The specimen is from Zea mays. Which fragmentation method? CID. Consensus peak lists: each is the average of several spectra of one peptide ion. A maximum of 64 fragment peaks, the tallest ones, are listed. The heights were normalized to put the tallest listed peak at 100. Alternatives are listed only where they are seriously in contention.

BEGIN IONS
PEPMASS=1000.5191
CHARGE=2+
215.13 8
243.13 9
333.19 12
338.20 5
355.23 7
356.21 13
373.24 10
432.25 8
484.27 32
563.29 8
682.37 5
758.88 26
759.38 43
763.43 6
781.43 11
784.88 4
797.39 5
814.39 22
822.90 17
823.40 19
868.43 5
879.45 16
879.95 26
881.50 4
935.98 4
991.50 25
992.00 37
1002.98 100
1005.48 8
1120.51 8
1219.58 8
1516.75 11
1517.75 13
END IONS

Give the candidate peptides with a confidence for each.
EIIQPTVVDHASFMVWK [confident, 99%]

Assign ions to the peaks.
y2 333.19
y3 432.25
y4 563.29
y6 797.39
y7 868.43
y8 1005.48
y9 1120.51
y10 1219.58
y13 1516.75
y13^2+ 758.88
y14^2+ 822.90
y15^2+ 879.45
y16^2+ 935.98
b2 243.13
b3 356.21
b4 484.27
b6 682.37
b7 781.43
b14^2+ 784.88
y14-17^2+ 814.39
b3-18 338.20
b7-18 763.43
a2 215.13
p-18^2+ 991.50
p-17^2+ 992.00
internal IIQ 355.23
y13^2+ isotope 759.38
y14^2+ isotope 823.40
y15^2+ isotope 879.95
y13 isotope 1517.75

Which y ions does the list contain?
y2, y3, y4, y6, y7, y8, y9, y10, y13, y14, y15 and y16.

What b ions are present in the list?
b2, b3, b4, b6, b7 and b14.

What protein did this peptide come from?
Methylenetetrahydrofolate reductase (NADH) 1 (Q9SE94), residues 524 to 540.

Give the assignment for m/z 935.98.
Ion: y16^2+. m/z: 935.98. Corresponds to the last 16 residues (IIQPTVVDHASFMVWK), charge 2+.